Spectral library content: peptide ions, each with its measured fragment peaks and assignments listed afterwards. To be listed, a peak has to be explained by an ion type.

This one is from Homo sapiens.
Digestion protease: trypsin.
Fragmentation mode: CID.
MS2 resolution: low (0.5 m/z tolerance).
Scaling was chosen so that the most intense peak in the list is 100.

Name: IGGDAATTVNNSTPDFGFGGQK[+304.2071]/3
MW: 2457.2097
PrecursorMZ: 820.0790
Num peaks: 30
449.45 6 y6(2+)
451.45 24 y1
452.43 4 y1 iso1
485.37 3 b6
522.98 6 y7(2+)
568.42 4 b7-H2O
579.55 6 y2
586.43 3 b7
629.12 100 y9(2+)
636.59 13 y3
637.46 4 y3 iso1
679.72 23 y10(2+)
687.44 3 b8
693.54 23 y4
694.51 7 y4 iso1
723.23 7 y11(2+)
768.61 8 b9-H2O
786.58 15 b9
787.56 4 b9 iso1
837.06 9 y13(2+)
886.75 7 y14(2+)
897.75 9 y6
898.68 3 y6 iso1
900.62 4 b10
912.26 4 b19(2+)
937.44 13 y15(2+)
995.62 3 b21-H2O(2+)
1101.79 4 b12
1202.83 18 b13
1203.82 12 b13 iso1
Confidence in the match: confident

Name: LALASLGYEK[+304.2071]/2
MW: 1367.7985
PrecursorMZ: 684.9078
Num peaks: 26
369.33 4 b4
438.39 5 b5-H2O
451.48 82 y1
452.45 7 y1 iso1
456.37 10 b5
536.47 6 y7(2+)
551.51 25 b6-H2O
562.49 5 y2-H2O
569.52 27 b6
570.44 4 b6 iso1
580.52 57 y2
581.41 7 y2 iso1
593.04 16 y8(2+)
626.46 10 b7
676.13 13 precursor-H2O(2+)
743.61 41 y3
744.58 5 y3 iso1
771.60 18 b8-H2O
789.64 17 b8
800.67 100 y4
801.80 17 y4 iso1
900.68 12 b9-H2O
901.73 6 b9-H2O iso1
913.73 20 y5
918.69 20 b9
1000.85 23 y6
Confidence in the match: confident

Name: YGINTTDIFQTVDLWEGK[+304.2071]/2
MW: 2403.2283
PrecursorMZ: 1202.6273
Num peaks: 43
451.37 10 y1
508.39 44 y2
509.36 9 y2 iso1
619.38 9 y3-H2O
637.45 53 y3
638.39 14 y3 iso1
748.36 14 b7-NH3
765.45 11 b7
823.56 97 y4
824.51 48 y4 iso1
860.43 11 b8-H2O
861.44 27 b8-NH3
862.54 12 b8-NH3 iso1
878.51 15 b8
936.63 42 y5
937.63 31 y5 iso1
1008.58 18 b9-NH3
1009.61 12 b9-NH3 iso1
1025.50 11 b9
1051.65 100 y6
1052.65 71 y6 iso1
1135.64 11 b10-H2O
1150.78 43 y7
1151.72 31 y7 iso1
1153.70 17 b10
1237.67 11 b11-NH3
1251.80 59 y8
1252.78 55 y8 iso1
1335.81 15 b12-H2O
1336.77 21 b12-NH3
1353.73 9 b12
1362.85 22 y9-NH3
1363.90 20 y9-NH3 iso1
1379.85 38 y9
1468.86 17 b13
1469.84 19 b13 iso1
1509.93 10 y10-NH3
1526.96 71 y10
1564.84 19 b14-NH3
1581.91 12 b14
1639.97 11 y11
1750.99 10 b15-NH3
1879.89 9 b16-NH3
Confidence in the match: confident

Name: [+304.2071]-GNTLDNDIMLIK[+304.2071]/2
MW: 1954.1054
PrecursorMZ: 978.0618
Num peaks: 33
451.45 86 y1
476.39 7 b2
564.56 39 y2
577.50 12 b3
677.64 39 y3
690.61 16 b4
805.62 78 b5
806.54 6 b5 iso1
808.76 46 y4
919.70 11 b6
920.85 6 b6 iso1
921.84 60 y5
922.84 7 y5 iso1
1017.71 5 b7-NH3
1034.79 81 b7
1035.81 6 b7 iso1
1036.85 11 y6
1133.91 5 y7-NH3
1147.85 46 b8
1148.78 8 b8 iso1
1150.98 69 y7
1152.01 8 y7 iso1
1265.97 19 y8
1266.94 5 y8 iso1
1278.89 50 b9
1279.93 7 b9 iso1
1364.06 5 a10
1379.11 9 y9
1392.04 57 b10
1393.05 12 b10 iso1
1480.11 6 y10
1505.12 100 b11
1506.13 16 b11 iso1
Confidence in the match: confident